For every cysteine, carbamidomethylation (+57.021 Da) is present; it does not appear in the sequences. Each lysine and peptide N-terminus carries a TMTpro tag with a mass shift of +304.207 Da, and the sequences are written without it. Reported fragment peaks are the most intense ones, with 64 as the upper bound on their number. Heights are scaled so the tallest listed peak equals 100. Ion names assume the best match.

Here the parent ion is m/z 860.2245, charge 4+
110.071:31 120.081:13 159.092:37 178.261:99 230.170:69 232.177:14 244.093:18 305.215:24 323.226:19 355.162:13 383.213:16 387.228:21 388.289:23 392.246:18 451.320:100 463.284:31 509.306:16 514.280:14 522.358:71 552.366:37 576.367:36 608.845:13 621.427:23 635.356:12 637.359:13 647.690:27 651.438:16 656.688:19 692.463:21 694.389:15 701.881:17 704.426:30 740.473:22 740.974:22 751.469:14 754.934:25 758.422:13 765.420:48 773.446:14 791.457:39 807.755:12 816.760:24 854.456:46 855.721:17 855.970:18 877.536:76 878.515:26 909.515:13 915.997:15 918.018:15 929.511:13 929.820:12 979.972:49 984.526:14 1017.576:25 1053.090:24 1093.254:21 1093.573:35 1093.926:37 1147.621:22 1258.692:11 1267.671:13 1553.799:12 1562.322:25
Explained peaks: 451.320 is y1, 552.366 is y2, 651.438 is y3, 877.536 is y5, 740.473 is y8++, 1017.576 is y13++, 1053.090 is y14++, 1267.671 is y17++, 392.246 is b1, 463.284 is b2, 576.367 is b3, 704.426 is b4, 791.457 is b5, 1147.621 is b8, 773.446 is b5-H2O, 855.721 is p-H2O++++, 855.970 is p-NH3++++, 159.092 is imm(W), 305.215 is cleaved tag, 740.974 is y8++ iso1
Candidate peptides:
#1 SALQSINEWASQTTDGKLPEVTK with a sodium ion in place of a proton (+21.982 Da) (unlocalised)	0.90
From protein: Serpin H1 (Serpinh1, P19324)
Protein positions: 167-189

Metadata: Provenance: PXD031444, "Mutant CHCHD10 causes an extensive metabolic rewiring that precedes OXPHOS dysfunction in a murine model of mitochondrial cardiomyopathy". The sample comes from Mus musculus. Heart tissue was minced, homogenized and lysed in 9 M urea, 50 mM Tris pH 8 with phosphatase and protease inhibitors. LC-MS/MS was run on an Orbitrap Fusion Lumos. Experimental condition: material: heart. Proteolysis: trypsin. Mass spectrometer Orbitrap Fusion Lumos, fragmentation HCD.